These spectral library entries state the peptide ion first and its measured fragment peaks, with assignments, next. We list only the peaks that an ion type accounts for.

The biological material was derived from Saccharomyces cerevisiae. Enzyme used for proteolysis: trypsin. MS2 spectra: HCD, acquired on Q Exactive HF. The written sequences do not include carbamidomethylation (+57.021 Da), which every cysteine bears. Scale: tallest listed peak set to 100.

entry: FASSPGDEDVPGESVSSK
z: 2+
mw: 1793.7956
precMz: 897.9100
MZ: [790.396, 514.179, 219.113, 129.102, 191.118, 321.177, 270.108, 399.151, 284.125, 889.468, 507.279, 288.134, 371.156, 147.113, 772.386, 1402.633, 613.244, 234.146, 693.343, 130.087, 701.826, 1305.583, 1004.484, 557.256, 306.145, 420.244, 1133.527]
intensity: [100.0, 34.8, 31.5, 22.3, 22.0, 20.6, 19.1, 16.7, 15.7, 13.8, 13.5, 13.2, 12.6, 12.5, 9.7, 9.3, 8.8, 8.1, 7.7, 6.4, 6.2, 5.9, 5.7, 5.6, 5.1, 5.0, 4.7]
ion: ["y8", "int PGDED", "b2", "y1-H2O", "a2", "y3", "int PGD", "int PGDE", "int PGE", "y9", "y5", "b3-H2O", "int PGES", "y1", "y8-H2O", "y14", "int PGDEDV", "y2", "y7", "y1-NH3", "y14++", "y13", "y10", "int PGESVS", "b3", "y4", "y11"]
Certainty: 0.99

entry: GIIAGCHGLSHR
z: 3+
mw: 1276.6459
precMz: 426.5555
MZ: [110.072, 143.118, 175.119, 569.315, 353.691, 706.377, 171.113, 133.043, 112.087, 158.092, 497.736, 399.213, 512.298, 462.213, 552.287, 382.180]
intensity: [100.0, 92.2, 60.1, 51.7, 20.9, 18.6, 16.8, 14.1, 13.0, 12.2, 11.7, 10.1, 7.3, 7.2, 6.6, 6.1]
ion: ["immonium H", "a2", "y1", "y5", "y6++", "y6", "b2", "immonium C(cam)", "immonium R-NH3", "y1-NH3", "y9++", "y3", "y4", "y8++", "y5-NH3", "y3-NH3"]
Certainty: 0.99